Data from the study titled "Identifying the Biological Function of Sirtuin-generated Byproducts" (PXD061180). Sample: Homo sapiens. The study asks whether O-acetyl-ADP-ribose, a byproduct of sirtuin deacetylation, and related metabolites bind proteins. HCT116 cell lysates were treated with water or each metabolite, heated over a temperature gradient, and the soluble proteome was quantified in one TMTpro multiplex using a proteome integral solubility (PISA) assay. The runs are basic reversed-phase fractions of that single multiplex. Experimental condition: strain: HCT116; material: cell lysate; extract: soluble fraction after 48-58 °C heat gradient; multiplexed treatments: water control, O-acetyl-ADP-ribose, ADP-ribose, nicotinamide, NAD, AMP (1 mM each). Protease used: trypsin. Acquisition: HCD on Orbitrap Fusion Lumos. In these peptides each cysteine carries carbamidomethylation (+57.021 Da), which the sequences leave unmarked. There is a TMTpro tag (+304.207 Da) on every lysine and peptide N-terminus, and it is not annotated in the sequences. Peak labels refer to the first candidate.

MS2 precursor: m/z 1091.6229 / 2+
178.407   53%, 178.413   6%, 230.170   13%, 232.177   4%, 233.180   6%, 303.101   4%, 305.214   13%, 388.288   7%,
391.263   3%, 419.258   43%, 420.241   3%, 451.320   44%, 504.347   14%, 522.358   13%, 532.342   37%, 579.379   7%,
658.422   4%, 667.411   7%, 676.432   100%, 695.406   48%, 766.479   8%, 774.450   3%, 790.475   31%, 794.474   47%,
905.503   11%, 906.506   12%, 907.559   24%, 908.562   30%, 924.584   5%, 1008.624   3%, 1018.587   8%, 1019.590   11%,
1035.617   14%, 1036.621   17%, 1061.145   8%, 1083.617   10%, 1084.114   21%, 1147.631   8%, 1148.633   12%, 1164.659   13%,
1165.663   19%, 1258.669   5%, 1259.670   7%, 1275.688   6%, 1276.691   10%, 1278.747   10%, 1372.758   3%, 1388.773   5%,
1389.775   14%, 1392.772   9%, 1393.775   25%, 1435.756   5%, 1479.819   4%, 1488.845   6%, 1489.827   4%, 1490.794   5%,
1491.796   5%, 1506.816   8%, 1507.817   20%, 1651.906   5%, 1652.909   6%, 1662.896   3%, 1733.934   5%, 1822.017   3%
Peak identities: 451.320 = y1 +K, 522.358 = y2 +A, 579.379 = y3 +G, 676.432 = y4 +P, 790.475 = y5 +N, 905.503 = y6 +D, 1018.587 = y7 +L, 1147.631 = y8 +E, 1275.688 = y9 +Q, 1388.773 = y10 +L, 419.258 = b1 +N, 532.342 = b2 +I, 695.406 = b3 +Y, 794.474 = b4 +V, 907.559 = b5 +L, 1035.617 = b6 +Q, 1164.659 = b7 +E, 1392.772 = b9 +LD, 1506.816 = b10 +N, 658.422 = y4-H2O, 1258.669 = y9-NH3, 391.263 = a1, 504.347 = a2, 667.411 = a3, 766.479 = a4, 305.214 = cleaved tag, 906.506 = y6 13C, 1036.621 = b6 13C
Potential peptides:
1) NIYVLQELDNPGAK (confident)
Mods: only the fixed ones; Formula: C86[13C]14H162N20[15N]4O29; Theoretical neutral mass: 2181.2291 Da; Error: +1.0 ppm; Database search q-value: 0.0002; Organism: Homo sapiens; Order not fixed by the main ion series: none